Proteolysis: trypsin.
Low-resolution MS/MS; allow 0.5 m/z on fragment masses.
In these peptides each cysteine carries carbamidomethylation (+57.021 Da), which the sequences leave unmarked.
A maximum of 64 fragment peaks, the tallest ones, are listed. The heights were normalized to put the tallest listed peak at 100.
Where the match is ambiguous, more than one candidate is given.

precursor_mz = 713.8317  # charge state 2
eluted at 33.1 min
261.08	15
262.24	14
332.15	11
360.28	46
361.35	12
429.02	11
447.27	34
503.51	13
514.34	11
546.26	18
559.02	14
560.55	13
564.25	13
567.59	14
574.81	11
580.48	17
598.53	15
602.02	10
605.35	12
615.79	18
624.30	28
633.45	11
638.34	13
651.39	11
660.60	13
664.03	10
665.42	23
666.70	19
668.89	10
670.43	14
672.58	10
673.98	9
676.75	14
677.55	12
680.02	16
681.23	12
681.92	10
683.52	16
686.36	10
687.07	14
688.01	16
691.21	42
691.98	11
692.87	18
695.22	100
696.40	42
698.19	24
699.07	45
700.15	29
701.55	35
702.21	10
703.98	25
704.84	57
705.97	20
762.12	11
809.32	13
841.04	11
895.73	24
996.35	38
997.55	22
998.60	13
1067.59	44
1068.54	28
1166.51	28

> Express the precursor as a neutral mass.
The value is 1425.649 Da, the product of (m/z − 1.00728) and 2.

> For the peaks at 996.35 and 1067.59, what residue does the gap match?
gap=71.24; residue=alanine (A); residue mass=71.04

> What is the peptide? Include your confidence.
M(+15.99)LVATSDLEM(+15.99)ER
Confidence in the match: 99%

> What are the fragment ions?
261.08 -> b2; 332.15 -> a3; 360.28 -> b3; 361.35 -> b3 13C; 514.34 -> b5-H2O; 580.48 -> y4; 704.84 -> precursor-H2O^2; 996.35 -> y8; 997.55 -> y8 13C; 1067.59 -> y9; 1068.54 -> y9 13C; 1166.51 -> y10

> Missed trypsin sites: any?
Zero missed sites.

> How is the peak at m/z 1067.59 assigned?
m/z 1067.59 represents y9, namely the last 9 residues (ATSDLEMER), charge 1+.

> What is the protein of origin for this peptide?
L-2-hydroxyglutarate dehydrogenase (lhgD, P37339, Escherichia coli), residues 90 to 101.